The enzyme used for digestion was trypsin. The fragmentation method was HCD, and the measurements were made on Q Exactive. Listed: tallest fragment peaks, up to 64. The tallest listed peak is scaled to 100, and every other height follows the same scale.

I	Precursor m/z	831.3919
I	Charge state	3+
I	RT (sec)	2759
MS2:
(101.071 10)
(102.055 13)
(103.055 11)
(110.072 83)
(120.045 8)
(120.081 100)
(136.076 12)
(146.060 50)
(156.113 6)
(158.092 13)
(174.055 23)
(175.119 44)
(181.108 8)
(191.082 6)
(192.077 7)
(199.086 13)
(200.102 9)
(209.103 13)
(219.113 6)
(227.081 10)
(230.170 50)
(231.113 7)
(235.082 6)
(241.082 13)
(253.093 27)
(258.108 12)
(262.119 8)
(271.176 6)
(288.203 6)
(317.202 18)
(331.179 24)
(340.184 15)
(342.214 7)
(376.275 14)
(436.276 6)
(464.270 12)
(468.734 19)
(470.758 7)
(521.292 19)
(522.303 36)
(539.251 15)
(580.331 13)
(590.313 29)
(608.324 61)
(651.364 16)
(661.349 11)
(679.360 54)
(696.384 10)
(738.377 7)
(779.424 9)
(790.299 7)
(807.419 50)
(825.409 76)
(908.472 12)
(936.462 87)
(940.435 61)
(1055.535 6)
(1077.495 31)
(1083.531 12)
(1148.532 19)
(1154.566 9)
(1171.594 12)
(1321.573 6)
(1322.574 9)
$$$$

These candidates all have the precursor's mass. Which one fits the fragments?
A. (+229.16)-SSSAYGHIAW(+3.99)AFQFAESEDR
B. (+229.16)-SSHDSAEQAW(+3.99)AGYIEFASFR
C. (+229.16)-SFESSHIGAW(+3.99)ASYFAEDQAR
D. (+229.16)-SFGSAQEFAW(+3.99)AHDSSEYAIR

Final answer: D, (+229.16)-SFGSAQEFAW(+3.99)AHDSSEYAIR.

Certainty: strong, 90%
Annotated peaks: imm(F) = 120.081, b7 = 936.462, imm(H) = 110.072, y7 = 825.409, y8 = 940.435, b4 = 608.324, b5 = 679.360, cleaved tag = 230.170, b6 = 807.419, y1 = 175.119, y4 = 522.303, y9 = 1077.495, b4-H2O = 590.313, internal HD = 253.093, b3 = 521.292, y10 = 1148.532, b1 = 317.202, a5 = 651.364, y9^2+ = 539.251, imm(E) = 102.055, internal AH = 209.103, a4 = 580.331, y1-NH3 = 158.092, internal QE = 258.108, a7 = 908.472, b2 = 464.270, imm(Y) = 136.076, b8 = 1083.531, b5-H2O = 661.349, imm(Q) = 101.071, internal AQ = 200.102, b9 = 1154.566, y11-NH3 iso1 = 1322.574, a6 = 779.424, internal AH-CO = 181.108, internal AW(+3.99) = 262.119, y6 = 738.377, y3-NH3 = 342.214, y2-NH3 = 271.176, y11-NH3 = 1321.573, internal FA = 219.113, a2 = 436.276, a8 = 1055.535, y2 = 288.203